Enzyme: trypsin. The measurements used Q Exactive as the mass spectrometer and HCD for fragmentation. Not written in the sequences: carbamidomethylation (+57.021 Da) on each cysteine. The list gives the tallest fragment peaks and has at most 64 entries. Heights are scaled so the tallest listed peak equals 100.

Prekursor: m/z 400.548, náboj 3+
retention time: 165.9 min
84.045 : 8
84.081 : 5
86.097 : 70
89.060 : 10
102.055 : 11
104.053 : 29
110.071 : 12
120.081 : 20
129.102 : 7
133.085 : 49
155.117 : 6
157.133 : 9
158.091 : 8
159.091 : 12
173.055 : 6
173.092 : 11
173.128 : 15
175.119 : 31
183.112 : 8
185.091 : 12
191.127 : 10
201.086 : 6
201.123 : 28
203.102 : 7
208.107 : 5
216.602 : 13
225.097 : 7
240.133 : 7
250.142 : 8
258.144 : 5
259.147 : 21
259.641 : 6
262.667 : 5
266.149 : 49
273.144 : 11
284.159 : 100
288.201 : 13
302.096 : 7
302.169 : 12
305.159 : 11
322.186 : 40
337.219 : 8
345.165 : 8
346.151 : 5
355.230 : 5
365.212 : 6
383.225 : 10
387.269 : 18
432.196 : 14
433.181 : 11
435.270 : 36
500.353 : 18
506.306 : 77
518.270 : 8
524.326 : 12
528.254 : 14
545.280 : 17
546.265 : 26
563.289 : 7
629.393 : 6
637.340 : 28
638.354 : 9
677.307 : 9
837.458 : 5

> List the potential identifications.
QPHSLMALFR
Assignment confidence: confident

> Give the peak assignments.
- imm(Q-NH3), 84.045
- imm(L/I), 86.097
- imm(M), 104.053
- imm(H), 110.071
- imm(F), 120.081
- y1-NH3, 158.091
- internal-SL-CO, 173.128
- y1, 175.119
- internal-SL-H2O, 183.112
- internal-SL, 201.123
- b2-H2O, 208.107
- b4-H2O²⁺, 216.602
- internal-HS, 225.097
- b5-H2O²⁺, 273.144
- y2-NH3, 305.159
- y2, 322.186
- b3-H2O, 345.165
- b3-NH3, 346.151
- b4-H2O, 432.196
- b4-NH3, 433.181
- y3, 435.270
- y4, 506.306
- b5-H2O, 545.280
- b5-NH3, 546.265
- b5, 563.289
- y5, 637.340
- b6-NH3, 677.307
- y7, 837.458

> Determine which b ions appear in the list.
b5.

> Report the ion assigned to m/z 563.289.
m/z 563.289: b5, the first 5 residues (QPHSL), charge 1+.

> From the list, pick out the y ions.
y1, y2, y3, y4, y5 and y7.

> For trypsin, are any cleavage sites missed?
Missed sites: 0.